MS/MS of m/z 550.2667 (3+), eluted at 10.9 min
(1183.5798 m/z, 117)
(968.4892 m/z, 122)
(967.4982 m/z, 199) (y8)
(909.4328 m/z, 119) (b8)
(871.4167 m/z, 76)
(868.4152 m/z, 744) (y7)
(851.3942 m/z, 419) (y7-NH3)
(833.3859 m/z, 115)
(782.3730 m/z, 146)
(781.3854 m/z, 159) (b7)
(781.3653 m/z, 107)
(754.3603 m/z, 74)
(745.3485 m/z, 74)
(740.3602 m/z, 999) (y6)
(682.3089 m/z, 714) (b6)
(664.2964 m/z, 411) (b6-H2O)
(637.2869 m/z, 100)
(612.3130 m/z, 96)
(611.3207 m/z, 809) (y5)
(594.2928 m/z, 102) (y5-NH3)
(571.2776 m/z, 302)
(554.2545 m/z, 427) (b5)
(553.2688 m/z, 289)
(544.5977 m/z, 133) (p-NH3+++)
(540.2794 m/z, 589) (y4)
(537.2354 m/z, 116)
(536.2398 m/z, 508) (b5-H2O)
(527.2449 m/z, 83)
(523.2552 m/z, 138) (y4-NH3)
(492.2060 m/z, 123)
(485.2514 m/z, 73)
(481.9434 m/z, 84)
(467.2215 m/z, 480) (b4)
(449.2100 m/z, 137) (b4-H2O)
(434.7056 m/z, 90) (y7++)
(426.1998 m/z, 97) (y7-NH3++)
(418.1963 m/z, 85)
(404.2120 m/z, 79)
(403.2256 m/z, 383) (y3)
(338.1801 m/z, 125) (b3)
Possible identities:
* HSLESQVQEAHLDR (99%)
Modifications: none; Matched intensity: 77%; Bonds covered: 9 of 13; Order not shown by the fragments: H1-L3, L12-R14

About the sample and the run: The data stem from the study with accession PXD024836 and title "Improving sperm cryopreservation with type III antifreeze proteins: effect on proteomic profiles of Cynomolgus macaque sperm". Sample details: organism: Macaca fascicularis; material: sperm. Cleaved with trypsin. The instrument was timsTOF Pro.